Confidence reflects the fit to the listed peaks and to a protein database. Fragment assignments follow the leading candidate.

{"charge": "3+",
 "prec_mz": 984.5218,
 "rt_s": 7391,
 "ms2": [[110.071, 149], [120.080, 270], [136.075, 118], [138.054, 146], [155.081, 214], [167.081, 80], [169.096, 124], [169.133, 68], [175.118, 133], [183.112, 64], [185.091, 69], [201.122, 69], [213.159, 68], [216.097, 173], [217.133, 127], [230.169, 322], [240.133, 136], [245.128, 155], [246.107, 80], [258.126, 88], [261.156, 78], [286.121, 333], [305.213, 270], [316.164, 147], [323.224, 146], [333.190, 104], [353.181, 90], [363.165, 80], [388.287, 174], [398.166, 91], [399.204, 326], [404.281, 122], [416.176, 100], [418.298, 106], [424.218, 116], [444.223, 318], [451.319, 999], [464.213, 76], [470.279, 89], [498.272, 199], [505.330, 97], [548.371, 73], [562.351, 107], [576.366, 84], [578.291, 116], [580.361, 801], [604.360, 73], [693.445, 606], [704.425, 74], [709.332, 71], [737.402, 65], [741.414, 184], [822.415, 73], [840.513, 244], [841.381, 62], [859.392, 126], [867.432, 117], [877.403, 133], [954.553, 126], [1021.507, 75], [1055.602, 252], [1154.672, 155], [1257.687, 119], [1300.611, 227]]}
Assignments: 451.319 (y1), 580.361 (y2), 693.445 (y3), 840.513 (y4), 954.553 (y5), 1055.602 (y6), 1154.672 (y7), 246.107 (b3), 877.403 (b9), 1300.611 (b14), 562.351 (y2-H2O), 416.176 (b5-H2O), 859.392 (b9-H2O), 240.133 (PAA internal), 286.121 (PGM internal), 316.164 (PFA internal), 353.181 (PSPA internal), 363.165 (TNF internal), 399.204 (PGML internal), 424.218 (PSPAA internal), 444.223 (PFAQ internal), 498.272 (PGMLV internal), 120.080 (Imm-F), 305.213 (tag ion)
Peptide call: SGTSTPFAQPSPAAPGMLVVTNFLEK[TMTpro]
Estimated probability: 0.90
Molecular formula: C127[13C]7H212N30[15N]2O40S
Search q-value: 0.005
Precursor neutral mass: 2950.544 Da

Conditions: The analysed material came from Mus musculus. Recorded for this sample: material: chondrocytes; extract: total protein (unenriched); fraction: 11. Digested with trypsin. MS/MS acquired on Orbitrap Fusion Lumos.